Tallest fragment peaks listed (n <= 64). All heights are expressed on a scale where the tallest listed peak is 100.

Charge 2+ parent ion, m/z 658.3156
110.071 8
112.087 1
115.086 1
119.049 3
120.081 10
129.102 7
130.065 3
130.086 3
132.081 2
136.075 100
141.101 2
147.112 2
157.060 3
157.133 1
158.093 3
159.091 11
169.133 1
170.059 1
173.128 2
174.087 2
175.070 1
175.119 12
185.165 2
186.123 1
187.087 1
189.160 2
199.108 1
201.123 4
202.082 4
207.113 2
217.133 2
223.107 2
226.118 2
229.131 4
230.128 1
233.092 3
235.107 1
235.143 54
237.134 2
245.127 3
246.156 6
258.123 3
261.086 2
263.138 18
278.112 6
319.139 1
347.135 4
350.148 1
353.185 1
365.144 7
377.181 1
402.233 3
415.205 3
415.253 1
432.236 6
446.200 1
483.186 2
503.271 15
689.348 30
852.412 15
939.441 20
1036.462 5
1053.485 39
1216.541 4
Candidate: VYNSYWAWAR (firm)
PTMs: none | Elemental formula: C64H82N16O15 | Explained intensity: 82% | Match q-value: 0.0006
Assignments:
- 175.119: y1 +R
- 246.156: y2 +A
- 432.236: y3 +W
- 503.271: y4 +A
- 689.348: y5 +W
- 852.412: y6 +Y
- 939.441: y7 +S
- 1053.485: y8 +N
- 1216.541: y9 +Y
- 263.138: b2 +VY
- 377.181: b3 +N
- 158.093: y1-NH3
- 229.131: y2-NH3
- 415.205: y3-NH3
- 1036.462: y8-NH3
- 245.127: b2-H2O
- 446.200: b4-H2O
- 235.143: a2
- 174.087: int. NS-CO
- 202.082: int. NS
- 230.128: int. WA-CO
- 258.123: int. WA
- 278.112: int. YN
- 347.135: int. YNS-H2O
- 350.148: int. YW
- 365.144: int. YNS
- 112.087: immonium R-NH3
- 136.075: immonium Y
- 159.091: immonium W

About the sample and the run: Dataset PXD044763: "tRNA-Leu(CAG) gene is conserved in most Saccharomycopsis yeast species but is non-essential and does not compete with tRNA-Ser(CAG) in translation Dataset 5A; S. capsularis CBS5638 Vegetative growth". The origin of the sample is Saccharomycopsis capsularis. Conditions of this sample: strain: CBS5638; material: cells; time: 3 days (vegetative growth); medium: YPD agar. Proteins were subjected to digestion with trypsin. Mass spectrometer used: Q Exactive. Charge deconvolution was applied to those fragments whose charge was readable.